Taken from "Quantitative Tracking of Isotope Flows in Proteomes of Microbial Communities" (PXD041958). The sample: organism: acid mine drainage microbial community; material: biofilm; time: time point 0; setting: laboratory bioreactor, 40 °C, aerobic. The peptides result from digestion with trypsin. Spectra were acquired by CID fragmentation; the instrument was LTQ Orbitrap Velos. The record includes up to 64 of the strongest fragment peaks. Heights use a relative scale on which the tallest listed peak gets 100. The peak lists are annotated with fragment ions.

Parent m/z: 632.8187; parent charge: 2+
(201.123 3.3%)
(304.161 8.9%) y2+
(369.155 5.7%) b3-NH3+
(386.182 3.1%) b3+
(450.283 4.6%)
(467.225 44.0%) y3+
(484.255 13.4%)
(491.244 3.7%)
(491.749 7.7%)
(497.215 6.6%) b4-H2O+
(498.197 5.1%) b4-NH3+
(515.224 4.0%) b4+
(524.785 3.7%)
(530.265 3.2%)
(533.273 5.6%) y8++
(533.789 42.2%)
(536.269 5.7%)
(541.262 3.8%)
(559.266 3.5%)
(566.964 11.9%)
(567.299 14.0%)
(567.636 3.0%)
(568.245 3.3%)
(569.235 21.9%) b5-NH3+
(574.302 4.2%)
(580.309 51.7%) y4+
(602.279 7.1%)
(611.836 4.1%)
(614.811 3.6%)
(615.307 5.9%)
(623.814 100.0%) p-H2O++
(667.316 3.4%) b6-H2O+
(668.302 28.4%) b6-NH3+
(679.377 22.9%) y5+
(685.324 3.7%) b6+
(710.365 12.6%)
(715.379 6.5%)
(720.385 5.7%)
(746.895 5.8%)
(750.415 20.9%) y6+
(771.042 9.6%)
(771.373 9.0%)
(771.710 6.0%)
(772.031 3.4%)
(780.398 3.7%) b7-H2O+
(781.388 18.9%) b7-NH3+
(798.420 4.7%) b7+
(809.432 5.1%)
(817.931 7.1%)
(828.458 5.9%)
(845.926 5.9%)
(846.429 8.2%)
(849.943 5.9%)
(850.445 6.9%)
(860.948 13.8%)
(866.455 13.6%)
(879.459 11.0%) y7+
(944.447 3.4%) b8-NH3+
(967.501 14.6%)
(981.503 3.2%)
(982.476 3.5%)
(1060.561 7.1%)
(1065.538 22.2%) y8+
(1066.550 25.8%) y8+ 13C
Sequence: QAWEAVIYER
Confidence in the match: near certain
Runners-up: none close
Mass error: -1.5 ppm
Share of listed intensity explained: 58%
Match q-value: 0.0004
Residues whose order the peaks leave open: Q1-A2, E9-R10